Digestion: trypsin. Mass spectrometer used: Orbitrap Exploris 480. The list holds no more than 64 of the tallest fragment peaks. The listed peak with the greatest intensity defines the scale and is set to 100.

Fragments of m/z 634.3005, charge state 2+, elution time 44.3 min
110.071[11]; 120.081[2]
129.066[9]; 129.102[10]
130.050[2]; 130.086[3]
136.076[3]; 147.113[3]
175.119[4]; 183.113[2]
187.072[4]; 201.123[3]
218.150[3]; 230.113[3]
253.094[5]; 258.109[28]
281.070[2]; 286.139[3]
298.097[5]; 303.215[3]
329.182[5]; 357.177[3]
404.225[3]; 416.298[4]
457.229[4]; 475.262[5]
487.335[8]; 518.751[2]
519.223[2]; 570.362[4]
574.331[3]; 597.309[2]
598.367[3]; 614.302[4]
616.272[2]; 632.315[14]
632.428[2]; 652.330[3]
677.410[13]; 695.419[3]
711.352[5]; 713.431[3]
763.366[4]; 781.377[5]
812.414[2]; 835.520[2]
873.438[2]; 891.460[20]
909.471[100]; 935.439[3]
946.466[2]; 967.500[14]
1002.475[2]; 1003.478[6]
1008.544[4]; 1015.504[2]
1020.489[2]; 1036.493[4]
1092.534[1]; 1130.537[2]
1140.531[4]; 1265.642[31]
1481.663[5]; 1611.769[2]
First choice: HDTYVYGVDAK
Chance of being right: 0.85
Elemental formula: C57H82N14O19; Monoisotopic mass: 1266.5881 Da; Precursor error: -1.3 ppm; Explained intensity: 12%; Measured neutral mass: 1266.586 Da; Stretches of unproven order: T3-V5, Y6-D9
Annotated peaks:
y1	147.113
y2	218.150
y6	652.330
y9	1015.504
y10	1130.537
b2	253.094
b5	616.272
y1-H2O	129.102
y1-NH3	130.086
y2-NH3	201.123
imm(H)	110.071
imm(Y)	136.076